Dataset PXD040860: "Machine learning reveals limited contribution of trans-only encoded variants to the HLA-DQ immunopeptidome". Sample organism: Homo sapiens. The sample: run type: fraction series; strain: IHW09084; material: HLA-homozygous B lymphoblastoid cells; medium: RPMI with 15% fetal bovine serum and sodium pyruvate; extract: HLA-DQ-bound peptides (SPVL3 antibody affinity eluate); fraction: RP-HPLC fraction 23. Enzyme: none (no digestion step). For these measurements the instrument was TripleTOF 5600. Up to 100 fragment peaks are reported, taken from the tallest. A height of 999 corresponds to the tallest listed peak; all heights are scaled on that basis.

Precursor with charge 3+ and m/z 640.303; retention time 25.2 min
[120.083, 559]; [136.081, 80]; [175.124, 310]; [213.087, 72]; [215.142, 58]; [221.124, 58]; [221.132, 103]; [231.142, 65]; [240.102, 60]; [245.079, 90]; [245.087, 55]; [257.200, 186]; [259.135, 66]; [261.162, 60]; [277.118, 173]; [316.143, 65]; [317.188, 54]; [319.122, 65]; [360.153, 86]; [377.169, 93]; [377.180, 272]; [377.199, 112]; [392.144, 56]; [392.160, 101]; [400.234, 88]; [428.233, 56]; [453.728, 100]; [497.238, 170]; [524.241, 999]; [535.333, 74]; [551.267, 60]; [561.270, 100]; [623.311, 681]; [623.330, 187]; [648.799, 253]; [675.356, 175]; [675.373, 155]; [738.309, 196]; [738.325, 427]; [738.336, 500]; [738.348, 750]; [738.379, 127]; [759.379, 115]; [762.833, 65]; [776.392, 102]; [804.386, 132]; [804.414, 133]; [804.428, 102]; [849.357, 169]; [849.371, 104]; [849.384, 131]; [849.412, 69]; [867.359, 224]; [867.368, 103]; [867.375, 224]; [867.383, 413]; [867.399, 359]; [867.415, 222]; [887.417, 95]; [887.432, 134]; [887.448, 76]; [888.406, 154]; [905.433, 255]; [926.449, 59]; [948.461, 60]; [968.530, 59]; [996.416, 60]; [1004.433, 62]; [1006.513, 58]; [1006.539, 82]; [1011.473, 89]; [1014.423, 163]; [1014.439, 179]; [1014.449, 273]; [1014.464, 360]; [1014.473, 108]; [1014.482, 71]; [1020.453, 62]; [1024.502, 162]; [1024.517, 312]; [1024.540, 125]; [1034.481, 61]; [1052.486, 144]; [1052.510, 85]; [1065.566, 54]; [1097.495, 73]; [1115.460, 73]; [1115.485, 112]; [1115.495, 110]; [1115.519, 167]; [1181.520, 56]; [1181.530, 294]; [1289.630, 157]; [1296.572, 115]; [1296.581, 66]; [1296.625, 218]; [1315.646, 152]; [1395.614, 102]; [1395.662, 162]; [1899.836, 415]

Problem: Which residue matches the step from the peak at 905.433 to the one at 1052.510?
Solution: The gap equals 147.077 and corresponds to phenylalanine (F), which has a residue mass of 147.068.

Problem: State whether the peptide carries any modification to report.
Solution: No modifications to list.

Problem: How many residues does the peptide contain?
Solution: 15 residues long.

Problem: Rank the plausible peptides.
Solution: {"DKRFQETFEDVFSDR": "very high"}

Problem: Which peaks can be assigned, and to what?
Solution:
| m/z | ion |
|---|---|
| 524.241 | y4 |
| 623.311 | y5 |
| 120.083 | imm F |
| 738.336 | y6 |
| 867.383 | y7 |
| 1024.517 | a8 |
| 1014.449 | y8 |
| 377.180 | y3 |
| 905.433 | b7 |
| 648.799 | b10^2 |
| 675.356 | b5 |
| 1395.662 | b11 |
| 888.406 | b7-NH3 |
| 887.432 | b7-H2O |
| 804.386 | b6 |
| 1115.495 | y9 |
| 849.371 | y7-H2O |
| 400.234 | b3 |
| 360.153 | y3-NH3 |
| 1052.510 | b8 |
| 1097.495 | y9-H2O |
| 1296.581 | b10 |
| 392.144 | int(FED) |

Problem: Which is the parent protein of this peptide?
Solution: Tartrate-resistant acid phosphatase type 5 (ACP5, P13686), residues 83 to 97.

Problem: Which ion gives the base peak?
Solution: It is y4 at m/z 524.241: the last 4 residues (FSDR), charge 1+.

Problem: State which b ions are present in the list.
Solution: b3, b5, b6, b7, b8, b10 and b11.

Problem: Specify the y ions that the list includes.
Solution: y3, y4, y5, y6, y7, y8 and y9.